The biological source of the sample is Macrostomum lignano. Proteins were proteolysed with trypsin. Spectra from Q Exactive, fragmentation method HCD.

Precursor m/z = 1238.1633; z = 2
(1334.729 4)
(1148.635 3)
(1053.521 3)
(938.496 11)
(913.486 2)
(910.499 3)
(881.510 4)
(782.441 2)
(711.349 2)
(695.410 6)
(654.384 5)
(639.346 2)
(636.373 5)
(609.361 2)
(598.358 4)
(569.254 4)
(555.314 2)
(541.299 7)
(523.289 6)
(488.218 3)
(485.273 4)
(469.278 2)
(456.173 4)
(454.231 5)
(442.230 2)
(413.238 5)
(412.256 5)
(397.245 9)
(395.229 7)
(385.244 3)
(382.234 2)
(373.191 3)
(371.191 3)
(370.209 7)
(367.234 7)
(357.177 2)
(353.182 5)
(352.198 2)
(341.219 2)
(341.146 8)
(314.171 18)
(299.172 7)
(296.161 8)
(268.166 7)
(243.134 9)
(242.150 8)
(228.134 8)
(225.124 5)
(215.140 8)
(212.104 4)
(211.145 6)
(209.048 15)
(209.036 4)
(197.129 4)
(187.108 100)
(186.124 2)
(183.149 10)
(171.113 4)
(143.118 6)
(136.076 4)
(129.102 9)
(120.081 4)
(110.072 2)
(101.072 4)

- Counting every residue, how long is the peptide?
  Residues: 23.

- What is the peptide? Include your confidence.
  ELAVQLQMLDPNEIGKEGLPLPA
Reliability: 99%

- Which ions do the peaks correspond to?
  y2: 187.108
b3: 314.171
internal LP-CO: 183.149
b2: 243.134
y4: 397.245
internal QL: 242.150
b3-H2O: 296.161
a2: 215.140
internal VQ: 228.134
internal PNE: 341.146
internal AVQ: 299.172
b4-H2O: 395.229
internal GLP: 268.166
internal QLQ: 370.209
b5: 541.299
b5-H2O: 523.289
internal AV-CO: 143.118
internal LP: 211.145
b6: 654.384
b4: 413.238
internal PNEI: 454.231
internal LAVQ: 412.256
b6-H2O: 636.373
b2-H2O: 225.124
imm Q: 101.072
y9: 881.510
internal AV: 171.113
internal DPNE: 456.173
y13: 1334.729
internal PN: 212.104
a4: 385.244
internal QMLD: 488.218
internal LQM: 373.191
internal PNEIGK: 639.346
b7: 782.441
internal GK: 186.124
internal VQL: 341.219
b8: 913.486
internal VQLQ: 469.278
internal NEI: 357.177

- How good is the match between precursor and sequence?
  Since the calculated m/z is 1238.1618, the error works out to +1.2 ppm.

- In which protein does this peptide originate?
  Uncharacterized protein (BOX15_Mlig004483g1, A0A267ELJ2), residues 107 to 129; number of other genes with the same peptide: 2.